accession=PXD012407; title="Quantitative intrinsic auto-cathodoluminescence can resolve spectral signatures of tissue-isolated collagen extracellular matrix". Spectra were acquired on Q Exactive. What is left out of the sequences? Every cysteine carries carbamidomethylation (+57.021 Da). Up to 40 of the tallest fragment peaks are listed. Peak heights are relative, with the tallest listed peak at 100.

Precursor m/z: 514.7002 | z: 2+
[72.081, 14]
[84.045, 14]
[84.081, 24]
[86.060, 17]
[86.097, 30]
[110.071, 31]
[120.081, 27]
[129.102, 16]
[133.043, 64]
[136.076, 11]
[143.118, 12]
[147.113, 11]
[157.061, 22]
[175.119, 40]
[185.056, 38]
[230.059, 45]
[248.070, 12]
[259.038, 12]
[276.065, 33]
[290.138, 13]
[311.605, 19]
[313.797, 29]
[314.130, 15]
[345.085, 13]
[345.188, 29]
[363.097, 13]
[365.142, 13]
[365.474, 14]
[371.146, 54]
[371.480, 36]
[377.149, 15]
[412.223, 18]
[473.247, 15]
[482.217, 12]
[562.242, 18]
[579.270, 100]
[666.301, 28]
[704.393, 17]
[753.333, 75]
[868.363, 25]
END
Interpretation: CDSSPCFR, 99%
Calculated mass: 1027.3852 Da | Mass error: +0.7 ppm | Matched intensity: 45% | Residues the ladder does not order: C6-F7
Identified fragments:
175.12,y1
482.22,y3
579.27,y4
290.14,y4 2+
666.30,y5
753.33,y6
868.36,y7
276.07,b2
363.10,b3
562.24,y4-NH3
345.09,b3-H2O
133.04,a1
248.07,a2
120.08,immonium F